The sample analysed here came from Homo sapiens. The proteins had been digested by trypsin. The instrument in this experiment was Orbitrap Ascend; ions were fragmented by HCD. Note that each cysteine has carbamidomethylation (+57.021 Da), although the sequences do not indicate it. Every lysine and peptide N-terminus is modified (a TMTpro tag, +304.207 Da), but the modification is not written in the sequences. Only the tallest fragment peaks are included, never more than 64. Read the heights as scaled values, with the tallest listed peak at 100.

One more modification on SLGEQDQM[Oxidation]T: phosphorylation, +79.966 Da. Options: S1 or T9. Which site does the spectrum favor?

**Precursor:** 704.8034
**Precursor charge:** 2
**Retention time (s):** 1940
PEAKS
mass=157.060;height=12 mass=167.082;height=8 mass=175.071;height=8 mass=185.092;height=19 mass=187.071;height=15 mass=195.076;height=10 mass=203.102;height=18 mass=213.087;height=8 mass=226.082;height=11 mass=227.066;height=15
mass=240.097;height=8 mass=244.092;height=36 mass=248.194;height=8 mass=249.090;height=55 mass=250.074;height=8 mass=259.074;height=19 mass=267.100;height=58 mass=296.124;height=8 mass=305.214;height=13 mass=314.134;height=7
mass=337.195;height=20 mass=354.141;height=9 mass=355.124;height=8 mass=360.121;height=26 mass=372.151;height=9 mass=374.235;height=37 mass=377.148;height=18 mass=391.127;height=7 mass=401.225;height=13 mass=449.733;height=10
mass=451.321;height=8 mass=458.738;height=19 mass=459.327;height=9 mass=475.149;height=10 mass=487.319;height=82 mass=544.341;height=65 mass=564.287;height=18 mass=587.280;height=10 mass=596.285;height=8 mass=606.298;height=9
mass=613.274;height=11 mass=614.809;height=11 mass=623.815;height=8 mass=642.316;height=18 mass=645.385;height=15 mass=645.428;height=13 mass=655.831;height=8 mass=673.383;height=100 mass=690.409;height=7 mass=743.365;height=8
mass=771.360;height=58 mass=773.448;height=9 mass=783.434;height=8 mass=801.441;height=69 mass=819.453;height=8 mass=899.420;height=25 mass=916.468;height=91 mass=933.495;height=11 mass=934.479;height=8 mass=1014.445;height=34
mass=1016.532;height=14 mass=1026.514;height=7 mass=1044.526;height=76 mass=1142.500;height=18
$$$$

The modification must be on S1, not on T9, to fit y2 at 267.100, b4 at 771.360 and b6 at 1014.445. The modification lies on S1, hence S[Phospho]LGEQDQM[Oxidation]T.

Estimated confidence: 99%
What each peak is: 673.38 (b4-98), 916.47 (b6-98), 487.32 (b2-98), 1044.53 (b7-98), 801.44 (b5-98), 544.34 (b3-98), 771.36 (b4), 267.10 (y2), 249.09 (y2-18), 244.09 (int. QD), 1014.45 (b6), 899.42 (b5), 1142.50 (b7), 377.15 (y3-18), 203.10 (y2-64), 642.32 (b3), 187.07 (int. GE), 305.21 (intact tag), 372.15 (int. QDQ), 743.37 (a4), 391.13 (int. DQM[Oxidation])